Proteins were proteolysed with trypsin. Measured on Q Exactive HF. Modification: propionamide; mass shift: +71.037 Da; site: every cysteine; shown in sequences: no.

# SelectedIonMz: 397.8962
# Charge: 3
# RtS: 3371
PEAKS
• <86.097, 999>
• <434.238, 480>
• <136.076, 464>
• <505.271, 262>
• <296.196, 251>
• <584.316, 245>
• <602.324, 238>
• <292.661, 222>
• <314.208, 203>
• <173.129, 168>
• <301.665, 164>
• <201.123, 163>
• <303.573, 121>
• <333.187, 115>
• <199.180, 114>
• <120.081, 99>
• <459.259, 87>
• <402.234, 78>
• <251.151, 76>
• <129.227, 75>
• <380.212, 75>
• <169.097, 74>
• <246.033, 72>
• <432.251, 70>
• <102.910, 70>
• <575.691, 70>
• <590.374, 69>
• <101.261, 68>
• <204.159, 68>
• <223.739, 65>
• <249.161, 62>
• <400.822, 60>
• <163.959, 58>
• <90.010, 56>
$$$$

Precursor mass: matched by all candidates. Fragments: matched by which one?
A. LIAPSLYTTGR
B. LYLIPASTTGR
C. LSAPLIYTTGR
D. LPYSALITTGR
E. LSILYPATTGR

E; LSILYPATTGR.

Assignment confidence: 0.99
Fragment matches: 86.10 = imm(L/I), 136.08 = imm(Y), 169.10 = internal-PA, 173.13 = a2, 201.12 = b2, 292.66 = y6-18^2+, 296.20 = b3-18, 301.67 = y6^2+, 314.21 = b3, 333.19 = y3, 434.24 = y4, 505.27 = y5, 584.32 = y6-18, 602.32 = y6